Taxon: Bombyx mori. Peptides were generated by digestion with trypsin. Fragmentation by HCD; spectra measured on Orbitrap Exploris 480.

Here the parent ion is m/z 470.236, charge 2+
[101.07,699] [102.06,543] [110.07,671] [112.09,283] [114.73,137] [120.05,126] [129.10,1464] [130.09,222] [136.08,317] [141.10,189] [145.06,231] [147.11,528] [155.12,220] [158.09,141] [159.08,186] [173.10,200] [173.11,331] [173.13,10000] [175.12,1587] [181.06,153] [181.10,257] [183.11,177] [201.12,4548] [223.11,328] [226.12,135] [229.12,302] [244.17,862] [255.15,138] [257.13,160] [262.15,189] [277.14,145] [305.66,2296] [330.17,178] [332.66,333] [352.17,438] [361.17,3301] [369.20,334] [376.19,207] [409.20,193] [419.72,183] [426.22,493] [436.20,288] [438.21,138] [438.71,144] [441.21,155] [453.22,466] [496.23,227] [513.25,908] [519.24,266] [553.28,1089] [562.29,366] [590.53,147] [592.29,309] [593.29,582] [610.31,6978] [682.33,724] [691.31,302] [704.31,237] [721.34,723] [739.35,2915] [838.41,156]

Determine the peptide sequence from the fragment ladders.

The precursor m/z of 470.236 at charge 2+ translates to a neutral mass of 938.457 Da.

y series, read from the C-terminus, beginning at water plus a proton (19.018):
y1 175.12: +156.10 = R
y2 369.20: +194.08 = H(+57.02)
y3 426.22: +57.02 = G
y4 513.25: +87.03 = S
y5 610.31: +97.06 = P
y6 739.35: +129.04 = E
y7 838.41: +99.06 = V
The whole peptide (MH+) lies 101.05 above the last y ion, matching T

We read the b series from the N-terminus, starting from a proton (1.007):
b2 201.12: +200.11 = tentatively L/I + S, or T + V, order unknown
b3 330.17: +129.05 = E

The peptide assignment is TVEPSGH(+57.02)R, for which the calculated mass is 938.457 Da.

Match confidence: 90%
Peak labels: {"102.06": "immonium E", "110.07": "immonium H", "112.09": "immonium R-NH3", "145.06": "internal SG", "158.09": "y1-NH3", "173.13": "a2", "175.12": "y1", "183.11": "b2-H2O", "201.12": "b2", "229.12": "internal VE", "257.13": "y4(2+)", "305.66": "y5(2+)", "330.17": "b3", "352.17": "y2-NH3", "361.17": "y6-H2O(2+)", "369.20": "y2", "409.20": "y3-NH3", "426.22": "y3", "436.20": "internal PSGH(+57.02)", "496.23": "y4-NH3", "513.25": "y4", "592.29": "y5-H2O", "593.29": "y5-NH3", "610.31": "y5", "721.34": "y6-H2O", "739.35": "y6", "838.41": "y7"}